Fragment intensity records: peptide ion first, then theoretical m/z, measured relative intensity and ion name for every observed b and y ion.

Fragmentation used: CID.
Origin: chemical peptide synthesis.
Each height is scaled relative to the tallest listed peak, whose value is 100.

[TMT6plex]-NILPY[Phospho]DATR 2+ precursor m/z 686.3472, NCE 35
1197.5754 | 5 "b(8)+"
1096.5277 | 9 "b(7)+"
1028.4812 | 15 "y(8)+"
1025.4906 | 53 "b(6)+"
915.3972 | 91 "y(7)+"
910.4637 | 4 "b(5)+"
802.3131 | 73 "y(6)+"
705.2604 | 3 "y(5)+"
667.4340 | 2 "b(4)+"
570.3813 | 100 "b(3)+"
462.2307 | 2 "y(4)+"
458.2022 | 15 "y(7)++"
457.2972 | 76 "b(2)+"
347.2037 | 45 "y(3)+"
344.2131 | 39 "b(1)+"
276.1666 | 5 "y(2)+"

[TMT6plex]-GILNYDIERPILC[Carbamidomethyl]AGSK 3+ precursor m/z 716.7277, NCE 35
1358.7097 | 1 "y(12)+"
1243.6827 | 2 "y(11)+"
1147.6196 | 11 "b(8)+"
1130.5986 | 3 "y(10)+"
1018.5771 | 6 "b(7)+"
1001.5561 | 53 "y(9)+"
958.0191 | 68 "b(15)++"
931.4957 | 4 "y(16)++"
929.5084 | 33 "b(14)++"
905.4930 | 77 "b(6)+"
893.9898 | 46 "b(13)++"
874.9536 | 6 "y(15)++"
845.4550 | 26 "y(8)+"
818.4116 | 4 "y(14)++"
813.9745 | 50 "b(12)++"
790.4661 | 5 "b(5)+"
761.3901 | 2 "y(13)++"
757.4324 | 29 "b(11)++"
748.4022 | 3 "y(7)+"
700.8904 | 11 "b(10)++"
679.8585 | 4 "y(12)++"
652.3640 | 32 "b(9)++"
635.3181 | 11 "y(6)+"
627.4027 | 20 "b(4)+"
622.3450 | 100 "y(11)++"
565.8030 | 2 "y(10)++"
522.2341 | 11 "y(5)+"
513.3598 | 11 "b(3)+"
501.2817 | 16 "y(9)++"
423.2311 | 1 "y(8)++"
400.2757 | 10 "b(2)+"
362.2034 | 8 "y(4)+"
291.1663 | 6 "y(3)+"
287.1917 | 3 "b(1)+"
234.1448 | 3 "y(2)+"

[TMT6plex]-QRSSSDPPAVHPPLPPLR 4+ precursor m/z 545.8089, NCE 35
1254.6639 | 2 "b(10)+"
890.4529 | 20 "b(6)+"
793.4178 | 1 "b(13)++"
790.4332 | 9 "y(15)++"
789.4981 | 17 "y(7)+"
703.4012 | 1 "y(13)++"
696.3651 | 57 "b(11)++"
692.4454 | 17 "y(6)+"
669.3722 | 4 "b(17)+++"
645.8877 | 66 "y(12)++"
627.8356 | 42 "b(10)++"
601.3619 | 1 "b(3)+"
599.3266 | 1 "b(15)+++"
597.3613 | 3 "y(11)++"
595.3926 | 4 "y(5)+"
578.3014 | 10 "b(9)++"
566.9757 | 5 "b(14)+++"
529.2810 | 1 "b(13)+++"
527.2912 | 3 "y(15)+++"
514.3299 | 3 "b(2)+"
513.3163 | 2 "y(9)++"
498.2805 | 2 "y(14)+++"
496.9301 | 5 "b(12)+++"
494.2565 | 2 "b(7)++"
482.3085 | 14 "y(4)+"
464.5792 | 23 "b(11)+++"
463.7822 | 2 "y(8)++"
445.7301 | 100 "b(6)++"
430.9276 | 1 "y(12)+++"
395.2527 | 61 "y(7)++"
385.2558 | 1 "y(3)+"
366.2257 | 1 "y(10)+++"
346.7263 | 6 "y(6)++"
241.6579 | 2 "y(4)++"
175.1190 | 2 "y(1)+"

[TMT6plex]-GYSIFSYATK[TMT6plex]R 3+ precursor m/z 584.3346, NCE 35
1118.5720 | 2 "b(8)+"
1101.6254 | 3 "y(7)+"
1047.5349 | 2 "b(7)+"
954.5570 | 3 "y(6)+"
884.4716 | 9 "b(6)+"
867.5250 | 6 "y(5)+"
797.4395 | 100 "b(5)+"
788.9424 | 30 "b(10)++"
732.9061 | 5 "y(10)++"
704.4617 | 5 "y(4)+"
651.3744 | 15 "y(9)++"
650.3711 | 21 "b(4)+"
633.4245 | 3 "y(3)+"
607.8584 | 4 "y(8)++"
551.3163 | 9 "y(7)++"
537.2870 | 10 "b(3)+"
532.3768 | 2 "y(2)+"
477.7821 | 4 "y(6)++"
450.2550 | 3 "b(2)+"
434.2661 | 4 "y(5)++"
352.7345 | 2 "y(4)++"
317.2159 | 1 "y(3)++"
287.1917 | 2 "b(1)+"
175.1190 | 3 "y(1)+"

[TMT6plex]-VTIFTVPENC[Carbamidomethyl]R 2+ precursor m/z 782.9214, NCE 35
1390.7238 | 5 "b(10)+"
1236.6041 | 85 "y(10)+"
1230.6931 | 2 "b(9)+"
1135.5564 | 28 "y(9)+"
1116.6503 | 21 "b(8)+"
1022.4724 | 87 "y(8)+"
987.6076 | 1 "b(7)+"
890.5549 | 60 "b(6)+"
875.4040 | 47 "y(7)+"
791.4865 | 38 "b(5)+"
774.3563 | 52 "y(6)+"
690.4388 | 46 "b(4)+"
675.2879 | 100 "y(5)+"
618.8057 | 2 "y(10)++"
578.2351 | 2 "y(4)+"
543.3704 | 49 "b(3)+"
449.1925 | 39 "y(3)+"
430.2863 | 45 "b(2)+"
387.6818 | 3 "y(6)++"
335.1496 | 3 "y(2)+"
329.2386 | 46 "b(1)+"

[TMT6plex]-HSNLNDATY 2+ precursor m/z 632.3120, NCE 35
1082.5428 | 1 "b(8)+"
981.4951 | 33 "b(7)+"
910.4580 | 16 "b(6)+"
795.4311 | 13 "b(5)+"
681.3881 | 13 "b(4)+"
583.2358 | 1 "y(5)+"
568.3041 | 5 "b(3)+"
541.7750 | 100 "b(8)++"
491.2512 | 84 "b(7)++"
469.1929 | 3 "y(4)+"
455.7326 | 62 "b(6)++"
454.2611 | 3 "b(2)+"
398.2192 | 4 "b(5)++"
367.2291 | 4 "b(1)+"
354.1660 | 1 "y(3)+"
341.1977 | 3 "b(4)++"
283.1288 | 13 "y(2)+"

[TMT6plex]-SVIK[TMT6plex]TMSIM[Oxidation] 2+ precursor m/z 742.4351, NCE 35
1318.8169 | 2 "b(8)+"
1205.7328 | 4 "b(7)+"
1167.6678 | 3 "y(8)+"
1118.7008 | 6 "b(6)+"
1068.5995 | 6 "y(7)+"
987.6603 | 3 "b(5)+"
955.5154 | 7 "y(6)+"
886.6126 | 6 "b(4)+"
659.9120 | 90 "b(8)++"
603.3701 | 100 "b(7)++"
598.2575 | 1 "y(5)+"
559.8540 | 40 "b(6)++"
529.3547 | 9 "b(3)+"
494.3338 | 14 "b(5)++"
443.8099 | 10 "b(4)++"
416.2707 | 8 "b(2)+"
366.1693 | 1 "y(3)+"
317.2022 | 6 "b(1)+"
279.1373 | 1 "y(2)+"

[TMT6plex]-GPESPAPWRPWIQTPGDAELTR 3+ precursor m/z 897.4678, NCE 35
1639.8551 | 1 "y(14)+"
1483.7540 | 12 "y(13)+"
1258.6422 | 9 "b(21)++"
1207.6421 | 5 "b(9)+"
1202.6058 | 17 "y(21)++"
1200.6219 | 4 "y(11)+"
1151.5763 | 26 "b(19)++"
1089.5582 | 33 "y(19)++"
1087.5378 | 5 "y(10)+"
1087.0551 | 3 "b(18)++"
1051.5410 | 100 "b(8)+"
1046.0421 | 17 "y(18)++"
997.5157 | 1 "y(17)++"
994.0230 | 2 "b(16)++"
965.5123 | 2 "b(15)++"
961.9972 | 5 "y(16)++"
959.4792 | 5 "y(9)+"
916.9859 | 14 "b(14)++"
866.4620 | 16 "b(13)++"
865.4617 | 30 "b(7)+"
858.4316 | 11 "y(8)+"
820.4312 | 4 "y(14)++"
802.4328 | 8 "b(12)++"
768.4089 | 14 "b(6)+"
761.3788 | 1 "y(7)+"
745.8907 | 8 "b(11)++"
742.3806 | 4 "y(13)++"
704.3574 | 1 "y(6)+"
697.3718 | 1 "b(5)+"
604.3247 | 14 "b(9)++"
600.3190 | 8 "b(4)+"
589.3304 | 45 "y(5)+"
513.2870 | 16 "b(3)+"
389.2507 | 8 "y(3)+"
287.1917 | 2 "b(1)+"

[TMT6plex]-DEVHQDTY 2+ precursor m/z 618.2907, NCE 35
953.4526 | 2 "b(6)+"
891.3843 | 1 "y(7)+"
838.4257 | 6 "b(5)+"
762.3417 | 5 "y(6)+"
710.3671 | 41 "b(4)+"
663.2733 | 8 "y(5)+"
573.3082 | 22 "b(3)+"
527.7538 | 47 "b(7)++"
526.2144 | 8 "y(4)+"
477.2299 | 100 "b(6)++"
474.2397 | 16 "b(2)+"
446.1958 | 2 "y(7)++"
419.7165 | 33 "b(5)++"
398.1558 | 1 "y(3)+"
381.6745 | 2 "y(6)++"
355.6872 | 11 "b(4)++"
345.1971 | 7 "b(1)+"
283.1288 | 2 "y(2)+"

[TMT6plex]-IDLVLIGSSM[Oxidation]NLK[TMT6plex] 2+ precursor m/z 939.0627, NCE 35
1534.8712 | 8 "y(12)+"
1501.8497 | 15 "b(12)+"
1419.8442 | 31 "y(11)+"
1306.7601 | 15 "y(10)+"
1207.6918 | 38 "y(9)+"
1094.6077 | 31 "y(8)+"
1040.6553 | 8 "b(8)+"
981.5236 | 85 "y(7)+"
953.6233 | 23 "b(7)+"
924.5022 | 15 "y(6)+"
896.6018 | 100 "b(6)+"
837.4702 | 8 "y(5)+"
783.5178 | 77 "b(5)+"
670.4337 | 62 "b(4)+"
571.3653 | 31 "b(3)+"
458.2812 | 46 "b(2)+"
376.2757 | 15 "y(1)+"